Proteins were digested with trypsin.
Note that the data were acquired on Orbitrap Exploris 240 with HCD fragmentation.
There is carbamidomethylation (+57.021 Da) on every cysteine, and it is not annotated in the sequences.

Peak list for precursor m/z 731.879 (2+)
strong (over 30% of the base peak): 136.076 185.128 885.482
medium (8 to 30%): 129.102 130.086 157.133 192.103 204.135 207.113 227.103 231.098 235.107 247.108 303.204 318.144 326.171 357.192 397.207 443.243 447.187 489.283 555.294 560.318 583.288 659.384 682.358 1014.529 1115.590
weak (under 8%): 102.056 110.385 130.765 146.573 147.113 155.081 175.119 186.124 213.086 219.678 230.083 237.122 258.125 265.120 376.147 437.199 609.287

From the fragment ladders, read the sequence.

The precursor appears at m/z 731.879 with charge 2+; its neutral mass is 1461.743 Da.

The y ions, taken from the C-terminus, build up from water plus a proton (19.018):
y1 147.113: +128.095 = K
y2 204.135: +57.022 = G
y3 303.204: +99.069 = V
y4 489.283: +186.079 = W
y5 560.318: +71.035 = A
y6 659.384: +99.066 = V
y8 885.482: +226.098 = maybe E + P; order not shown
y9 1014.529: +129.047 = E
y10 1115.590: +101.061 = T
Last y ion to whole peptide (MH+): 347.16 = an unassigned stretch

What the steps support is [347.16 Da]TE[226.098 Da]VAWVGK; they leave the rest open.

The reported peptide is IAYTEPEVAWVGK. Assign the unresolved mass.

347.16 = IAY (calculated 347.185)
226.098 = PE (calculated 226.095)
Its calculated mass is 1461.750 Da, and the precursor gives 1461.743.

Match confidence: almost certain, 99%
Labelled peaks: 147.11 [y1]; 204.14 [y2]; 303.20 [y3]; 489.28 [y4]; 560.32 [y5]; 659.38 [y6]; 885.48 [y8]; 443.24 [y8 2+]; 1014.53 [y9]; 1115.59 [y10]; 185.13 [b2]; 129.10 [y1-H2O]; 130.09 [y1-NH3]; 186.12 [y2-H2O]; 157.13 [a2]; 207.11 [internal AY-CO]; 213.09 [internal TE-H2O]; 227.10 [internal EP]; 231.10 [internal TE]; 235.11 [internal AY]; 237.12 [internal YT-CO]; 247.11 [internal YT-H2O]; 258.13 [internal AW]; 265.12 [internal YT]; 326.17 [internal PEV]; 357.19 [internal VAW]; 397.21 [internal PEVA]; 583.29 [internal PEVAW]; 682.36 [internal PEVAWV]; 102.06 [imm. E]; 136.08 [imm. Y]